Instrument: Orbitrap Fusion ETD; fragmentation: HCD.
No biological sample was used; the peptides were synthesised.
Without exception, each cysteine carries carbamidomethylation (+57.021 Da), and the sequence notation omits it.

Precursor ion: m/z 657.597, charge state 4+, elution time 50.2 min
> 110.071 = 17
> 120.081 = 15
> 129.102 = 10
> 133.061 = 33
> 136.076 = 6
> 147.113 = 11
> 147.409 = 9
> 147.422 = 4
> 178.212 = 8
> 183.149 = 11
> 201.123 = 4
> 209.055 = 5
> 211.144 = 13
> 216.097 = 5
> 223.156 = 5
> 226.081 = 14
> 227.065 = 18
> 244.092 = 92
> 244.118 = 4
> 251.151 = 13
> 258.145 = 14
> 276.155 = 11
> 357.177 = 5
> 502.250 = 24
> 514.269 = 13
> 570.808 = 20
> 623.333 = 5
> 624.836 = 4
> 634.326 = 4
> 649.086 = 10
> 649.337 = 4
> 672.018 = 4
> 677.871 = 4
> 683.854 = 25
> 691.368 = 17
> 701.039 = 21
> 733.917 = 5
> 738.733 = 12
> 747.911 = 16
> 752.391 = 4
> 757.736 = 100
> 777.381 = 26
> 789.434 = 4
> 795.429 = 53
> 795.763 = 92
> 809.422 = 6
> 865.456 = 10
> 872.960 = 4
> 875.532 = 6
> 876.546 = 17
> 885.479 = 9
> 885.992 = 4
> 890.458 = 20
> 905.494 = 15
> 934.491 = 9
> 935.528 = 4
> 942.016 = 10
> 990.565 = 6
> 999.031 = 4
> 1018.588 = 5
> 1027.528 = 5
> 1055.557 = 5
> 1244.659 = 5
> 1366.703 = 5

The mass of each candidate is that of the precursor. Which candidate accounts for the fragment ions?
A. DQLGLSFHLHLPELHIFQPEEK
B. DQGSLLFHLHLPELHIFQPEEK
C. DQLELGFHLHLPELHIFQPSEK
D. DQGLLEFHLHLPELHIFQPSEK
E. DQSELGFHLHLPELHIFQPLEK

Answer A: DQLGLSFHLHLPELHIFQPEEK. Totals of matched b and y ions: 18 for A, 14 for B, 7 for C, 7 for D and 6 for E.

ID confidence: 99%
Peak labels: {"immonium H": 110.07, "immonium F": 120.08, "y1-18": 129.10, "y1": 147.11, "LP-28 internal": 183.15, "LS internal": 201.12, "LP internal": 211.14, "a2": 216.10, "HL-28 internal": 223.16, "b2-18": 226.08, "b2-17": 227.07, "b2": 244.09, "HL internal": 251.15, "y2-18": 258.15, "y2": 276.16, "b3": 357.18, "y4": 502.25, "y8^2": 514.27, "y9^2": 570.81, "y16^3": 672.02, "y11^2": 683.85, "y17^3": 701.04, "y18^3": 738.73, "y19^3": 757.74, "y6": 777.38, "y20^3": 795.43, "y20^3 M+1": 795.76, "y14^2": 865.46, "y7": 890.46, "y16-17^2": 999.03, "y8": 1027.53, "b11-17": 1244.66, "y11": 1366.70}